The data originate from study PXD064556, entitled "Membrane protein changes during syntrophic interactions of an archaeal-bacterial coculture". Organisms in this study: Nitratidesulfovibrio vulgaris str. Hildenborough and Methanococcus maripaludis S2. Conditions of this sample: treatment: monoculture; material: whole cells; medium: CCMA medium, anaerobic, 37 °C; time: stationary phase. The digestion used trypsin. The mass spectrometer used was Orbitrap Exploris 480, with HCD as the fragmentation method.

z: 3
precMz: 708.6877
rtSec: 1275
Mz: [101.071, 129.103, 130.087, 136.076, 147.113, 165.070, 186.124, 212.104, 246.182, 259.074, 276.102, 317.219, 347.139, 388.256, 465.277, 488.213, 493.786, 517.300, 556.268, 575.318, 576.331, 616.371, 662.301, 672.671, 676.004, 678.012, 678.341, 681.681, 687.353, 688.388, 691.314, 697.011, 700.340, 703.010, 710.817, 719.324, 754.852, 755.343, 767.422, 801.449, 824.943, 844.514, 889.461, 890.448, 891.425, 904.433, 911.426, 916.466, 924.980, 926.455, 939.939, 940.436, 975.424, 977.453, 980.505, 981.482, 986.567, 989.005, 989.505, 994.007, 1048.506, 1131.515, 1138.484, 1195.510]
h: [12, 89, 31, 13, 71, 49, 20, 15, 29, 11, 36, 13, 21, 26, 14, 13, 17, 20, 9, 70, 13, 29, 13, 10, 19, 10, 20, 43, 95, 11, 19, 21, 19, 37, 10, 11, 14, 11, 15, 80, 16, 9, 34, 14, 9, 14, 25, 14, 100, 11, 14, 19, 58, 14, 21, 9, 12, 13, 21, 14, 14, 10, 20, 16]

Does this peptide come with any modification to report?
Yes. Mods: oxidation on M1.

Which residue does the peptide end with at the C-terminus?
Lysine (K).

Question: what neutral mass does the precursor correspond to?
Neutral mass: 2123.041 Da; formula: (m/z − 1.00728) × 3.

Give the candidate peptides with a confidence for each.
#1 M(+15.99)QAEDRIDYGKNAVEAAVK [0.99]

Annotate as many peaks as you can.
924.980 (y17^2+), 687.353 (precursor-CH4SO^3+), 129.103 (y1-H2O), 801.449 (y8), 147.113 (y1), 575.318 (y11^2+), 975.424 (b8), 703.010 (precursor-NH3^3+), 276.102 (b2), 889.461 (y16^2+), 130.087 (y1-NH3), 616.371 (y6), 246.182 (y2), 388.256 (y4), 911.426 (b8-CH4SO), 980.505 (y18-NH3^2+), 989.505 (y18^2+ 13C), 347.139 (b3), 1138.484 (b9), 517.300 (y5), 186.124 (internal-GK), 940.436 (b17^2+ 13C), 493.786 (y10^2+), 824.943 (y15^2+), 1195.510 (b10), 212.104 (b2-CH4SO), 767.422 (y14^2+), 939.939 (b17^2+), 916.466 (y17-NH3^2+), 754.852 (b13^2+), 465.277 (y9^2+), 488.213 (b8^2+), 989.005 (y18^2+), 317.219 (y3), 136.076 (imm. Y), 662.301 (b11^2+), 986.567 (y10), 101.071 (imm. Q), 719.324 (b12^2+), 259.074 (b2-NH3), 710.817 (b12-NH3^2+), 1131.515 (b10-CH4SO)